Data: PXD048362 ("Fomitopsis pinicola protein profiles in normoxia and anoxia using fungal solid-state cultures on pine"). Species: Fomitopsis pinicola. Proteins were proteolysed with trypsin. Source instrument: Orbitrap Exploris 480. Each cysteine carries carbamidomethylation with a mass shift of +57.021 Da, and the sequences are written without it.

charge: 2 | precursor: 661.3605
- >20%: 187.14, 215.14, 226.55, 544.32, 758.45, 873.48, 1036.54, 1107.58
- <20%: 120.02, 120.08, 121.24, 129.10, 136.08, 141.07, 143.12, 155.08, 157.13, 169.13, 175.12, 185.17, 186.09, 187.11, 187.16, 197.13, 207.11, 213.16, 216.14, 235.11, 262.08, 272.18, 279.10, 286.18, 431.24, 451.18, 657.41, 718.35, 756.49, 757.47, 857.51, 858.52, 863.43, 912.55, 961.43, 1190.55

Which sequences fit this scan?
TLAYDTILANAR
Reliability: secure
Next best: none close

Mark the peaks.
136.08 imm(Y); 175.12 y1; 186.09 int. AN; 187.14 a2; 197.13 b2-H2O; 207.11 int. AY-CO; 215.14 b2; 216.14 b2+i; 235.11 int. AY; 286.18 b3; 431.24 y4; 544.32 y5; 657.41 y6; 758.45 y7; 873.48 y8; 1036.54 y9; 1107.58 y10

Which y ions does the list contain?
y1, y4, y5, y6, y7, y8, y9 and y10.

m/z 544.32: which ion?
The ion y5 accounts for m/z 544.32: the last 5 residues (LANAR), charge 1+.

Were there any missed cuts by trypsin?
None were missed.

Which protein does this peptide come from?
Glucosamine-6-phosphate isomerase (DAEQUDRAFT_747504, A0A165LE40, Daedalea quercina), residues 161 to 172 (shared; other genes: 1).